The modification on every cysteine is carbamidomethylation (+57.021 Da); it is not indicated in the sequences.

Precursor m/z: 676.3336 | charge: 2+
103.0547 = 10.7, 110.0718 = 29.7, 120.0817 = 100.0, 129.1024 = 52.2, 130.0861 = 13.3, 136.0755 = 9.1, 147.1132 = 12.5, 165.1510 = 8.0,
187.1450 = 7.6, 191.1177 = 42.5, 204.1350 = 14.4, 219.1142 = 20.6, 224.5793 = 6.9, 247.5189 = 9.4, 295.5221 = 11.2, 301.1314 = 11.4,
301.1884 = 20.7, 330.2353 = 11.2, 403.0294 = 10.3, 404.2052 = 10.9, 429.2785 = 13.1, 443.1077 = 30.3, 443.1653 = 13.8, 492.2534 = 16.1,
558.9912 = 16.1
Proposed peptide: AFEADM[+15.9949]LEKPGK
Estimated confidence: 90%
Mods: oxidation on M6
Calculated mass: 1350.6490 Da
Explained intensity: 55%
Bond coverage: 4 of 11
Observed mass: 1350.653 Da
Order not shown by the fragments: A1-F2, E3-K9
Peak identities:
ion	m/z
imm. F	120.0817
y1-H2O	129.1024
a2	191.1177
y3	301.1884
b2	219.1142
y2	204.1350
y1-NH3	130.0861
y1	147.1132

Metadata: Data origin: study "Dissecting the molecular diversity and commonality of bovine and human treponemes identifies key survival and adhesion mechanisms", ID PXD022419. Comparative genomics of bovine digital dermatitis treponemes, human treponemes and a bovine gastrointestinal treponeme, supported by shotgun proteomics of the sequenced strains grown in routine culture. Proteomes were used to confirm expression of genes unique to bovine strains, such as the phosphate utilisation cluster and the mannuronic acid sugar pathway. Recorded for this sample: material: cell pellet. Proteins were cut into peptides with trypsin. What were the spectra measured on? Q Exactive.